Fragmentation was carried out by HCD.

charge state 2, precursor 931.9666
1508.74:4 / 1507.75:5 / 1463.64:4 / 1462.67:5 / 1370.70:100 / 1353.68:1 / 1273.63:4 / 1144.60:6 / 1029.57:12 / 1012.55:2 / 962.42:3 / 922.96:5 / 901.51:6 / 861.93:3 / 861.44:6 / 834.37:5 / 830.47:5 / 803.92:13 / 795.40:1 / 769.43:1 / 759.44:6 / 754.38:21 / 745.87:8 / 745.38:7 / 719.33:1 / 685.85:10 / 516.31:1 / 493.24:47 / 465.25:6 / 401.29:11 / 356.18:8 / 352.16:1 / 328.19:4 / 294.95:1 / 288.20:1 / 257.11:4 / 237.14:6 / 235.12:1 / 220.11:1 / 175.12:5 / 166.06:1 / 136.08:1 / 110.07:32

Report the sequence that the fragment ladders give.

Precursor m/z 931.9666 at 2+ works out to 1861.919 Da neutral mass.

Take water plus a proton (19.018) as the start and read the y series from the C-terminus:
y1 175.12: +156.10 = R
y2 288.20: +113.08 = L/I
y3 401.29: +113.09 = L/I
y4 516.31: +115.02 = D
y? 759.44: +243.13 = tentatively D + K, or R + S, order unknown
y? 830.47: +71.03 = A
y? 901.51: +71.04 = A
y? 1029.57: +128.06 = Q
y? 1144.60: +115.03 = D
y? 1273.63: +129.03 = E
y? 1370.70: +97.07 = P
y? 1507.75: +137.05 = H
From the last y ion to the whole peptide (MH+): 355.18 = an open gap

b ladder as read from the N-terminus, with a proton (1.007) as the base:
b2 257.11: +256.10 = possibly Q + Q
b3 356.18: +99.07 = V
b4 493.24: +137.06 = H
b6 719.33: +226.09 = tentatively E + P, order unknown
b7 834.37: +115.04 = D
b8 962.42: +128.05 = Q

These steps get as far as <256.10>VHPEDQAA<243.13>DLLR, leaving the gaps open. L is written for L/I.

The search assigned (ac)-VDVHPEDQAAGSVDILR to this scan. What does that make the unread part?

(ac)-VD accounts for the 256.10 gap (calc. 256.106).
GSV accounts for the 243.13 gap (calc. 243.122).
Total: 1861.917 Da calculated, 1861.919 Da from the precursor.

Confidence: almost certain, 99%
Explained peaks:
- imm(H), 110.07
- y(1), 175.12
- int(HP), 235.12
- int(VH), 237.14
- b(2), 257.11
- y(2), 288.20
- a(3), 328.19
- int(DVH), 352.16
- b(3), 356.18
- y(3), 401.29
- b(4), 493.24
- y(4), 516.31
- y(13)(2+), 685.85
- b(6), 719.33
- y(14)-H2O(2+), 745.38
- y(14)-NH3(2+), 745.87
- y(14)(2+), 754.38
- y(7), 759.44
- y(15)-NH3(2+), 795.40
- y(15)(2+), 803.92
- y(8), 830.47
- b(7), 834.37
- y(16)(2+), 861.44
- y(9), 901.51
- precursor-H2O(2+), 922.96
- b(8), 962.42
- y(10)-NH3, 1012.55
- y(10), 1029.57
- y(11), 1144.60
- y(12), 1273.63
- y(13)-NH3, 1353.68
- y(13), 1370.70
- y(14), 1507.75